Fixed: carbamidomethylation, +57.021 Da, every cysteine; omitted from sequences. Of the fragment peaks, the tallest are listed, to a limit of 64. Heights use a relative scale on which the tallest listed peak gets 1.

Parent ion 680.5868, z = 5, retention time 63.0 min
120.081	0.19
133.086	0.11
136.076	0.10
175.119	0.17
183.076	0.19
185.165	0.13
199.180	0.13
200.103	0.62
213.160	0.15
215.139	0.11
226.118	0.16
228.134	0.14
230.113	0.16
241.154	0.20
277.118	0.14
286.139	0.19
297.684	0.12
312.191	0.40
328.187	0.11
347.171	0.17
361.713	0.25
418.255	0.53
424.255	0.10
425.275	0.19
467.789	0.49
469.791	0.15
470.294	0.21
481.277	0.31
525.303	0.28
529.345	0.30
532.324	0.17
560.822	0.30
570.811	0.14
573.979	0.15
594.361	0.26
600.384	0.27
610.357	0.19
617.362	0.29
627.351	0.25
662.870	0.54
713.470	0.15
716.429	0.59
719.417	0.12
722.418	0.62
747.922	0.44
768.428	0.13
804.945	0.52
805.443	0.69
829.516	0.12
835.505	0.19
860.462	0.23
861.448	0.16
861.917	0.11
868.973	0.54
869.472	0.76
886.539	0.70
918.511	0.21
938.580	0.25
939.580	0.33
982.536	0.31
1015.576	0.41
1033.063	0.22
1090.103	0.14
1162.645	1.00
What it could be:
* [Acetyl]-LAAGAGLQLVDAVLTGAVQNGLALVRPPGHHGQR	0.90
Modifications: acetylation on the N-terminus; Matched intensity: 38%; Species: Homo sapiens; Residues the ladder does not order: L1-G4, A5-L14, G16-A17, V25-Q33
Annotation: 175.12: y1; 200.10: internal AAG; 228.13: internal GAV; 230.11: internal TGA; 286.14: internal VDA; 328.19: internal LVD; 570.81: y10++; 627.35: y11++; 662.87: y12++; 719.42: y13++; 747.92: y14++; 804.95: y15++; 805.44: y15++ 13C; 860.46: y16-NH3++; 868.97: y16++; 869.47: y16++ 13C; 918.51: y17++; 982.54: y19++; 1015.58: y30+++; 1033.06: y20++

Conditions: The sample comes from Homo sapiens. The proteins underwent trypsin digestion. Fragmentation: HCD.